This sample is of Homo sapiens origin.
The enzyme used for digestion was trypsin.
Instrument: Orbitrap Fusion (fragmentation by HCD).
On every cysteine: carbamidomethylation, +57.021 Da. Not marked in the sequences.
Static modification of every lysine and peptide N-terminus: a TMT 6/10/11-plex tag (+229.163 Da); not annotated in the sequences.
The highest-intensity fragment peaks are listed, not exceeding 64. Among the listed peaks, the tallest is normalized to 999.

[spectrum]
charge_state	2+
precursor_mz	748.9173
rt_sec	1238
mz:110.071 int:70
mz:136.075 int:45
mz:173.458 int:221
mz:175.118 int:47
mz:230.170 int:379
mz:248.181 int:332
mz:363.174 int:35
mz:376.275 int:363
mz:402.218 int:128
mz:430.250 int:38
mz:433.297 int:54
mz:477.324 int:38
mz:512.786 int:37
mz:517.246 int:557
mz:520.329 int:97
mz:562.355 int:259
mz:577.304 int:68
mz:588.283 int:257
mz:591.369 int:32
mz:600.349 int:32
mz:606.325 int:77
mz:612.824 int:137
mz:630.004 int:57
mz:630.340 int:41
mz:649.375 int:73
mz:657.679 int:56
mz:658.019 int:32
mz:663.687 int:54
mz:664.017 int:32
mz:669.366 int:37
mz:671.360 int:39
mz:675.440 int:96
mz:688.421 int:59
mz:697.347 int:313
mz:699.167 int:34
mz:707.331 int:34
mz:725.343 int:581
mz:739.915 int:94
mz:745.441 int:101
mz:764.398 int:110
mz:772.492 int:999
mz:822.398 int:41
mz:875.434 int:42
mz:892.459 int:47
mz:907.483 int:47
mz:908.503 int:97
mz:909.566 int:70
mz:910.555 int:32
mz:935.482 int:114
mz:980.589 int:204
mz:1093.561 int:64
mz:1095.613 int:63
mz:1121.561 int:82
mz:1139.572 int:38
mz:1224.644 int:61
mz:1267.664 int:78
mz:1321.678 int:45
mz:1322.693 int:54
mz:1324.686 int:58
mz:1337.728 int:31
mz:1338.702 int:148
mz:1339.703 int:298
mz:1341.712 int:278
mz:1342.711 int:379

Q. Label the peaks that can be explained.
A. 110.071 [imm. H], 230.170 [whole tag], 363.174 [b5++], 376.275 [y1], 402.218 [b2], 517.246 [b3], 562.355 [y2], 588.283 [b4], 675.440 [y3], 697.347 [a5], 707.331 [b5-H2O], 725.343 [b5], 739.915 [precursor-H2O++], 772.492 [y4], 822.398 [b6], 907.483 [a7], 935.482 [b7], 980.589 [y6], 1093.561 [a8], 1095.613 [y7], 1121.561 [b8]

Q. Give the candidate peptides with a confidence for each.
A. GDDAHPLWK
Confidence in the match: 0.99

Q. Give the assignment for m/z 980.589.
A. The m/z 980.589 peak is y6, meaning the last 6 residues (AHPLWK), charge 1+.